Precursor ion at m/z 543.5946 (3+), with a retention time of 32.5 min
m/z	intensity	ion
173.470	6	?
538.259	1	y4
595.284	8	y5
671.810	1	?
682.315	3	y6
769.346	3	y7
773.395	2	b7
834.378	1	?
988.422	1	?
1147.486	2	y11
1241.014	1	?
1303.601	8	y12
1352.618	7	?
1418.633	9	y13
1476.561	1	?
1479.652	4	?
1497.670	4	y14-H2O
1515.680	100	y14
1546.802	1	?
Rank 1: IPDRFSGSSSGAERY
Chance of being right: 99%
Other possibilities: -
Formula: C69H105N21O25; Share of listed intensity explained: 85%; Bonds covered: 9 of 14; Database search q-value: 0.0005; Protein: Immunoglobulin lambda variable 4-69 (IGLV4-69, A0A075B6H9); Residues: 82-96

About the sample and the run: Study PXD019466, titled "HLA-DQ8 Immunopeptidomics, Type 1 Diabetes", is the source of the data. The sample originates from Homo sapiens. Peptides presented by HLA-DQ8 were immunopurified from one EBV-transformed B lymphoblastoid cell line to identify linear, spliced and modified peptides. The design is a single sample split into HPLC fractions, with no comparison between conditions. Conditions of this sample: material: B lymphoblastoid cells (EBV-transformed), HLA-DQ8 immunopurified peptides; extract: anti-HLA-DQ immunoaffinity, acid elution. No protease step here; the peptides were measured undigested. The experiment used Orbitrap Fusion as its mass spectrometer.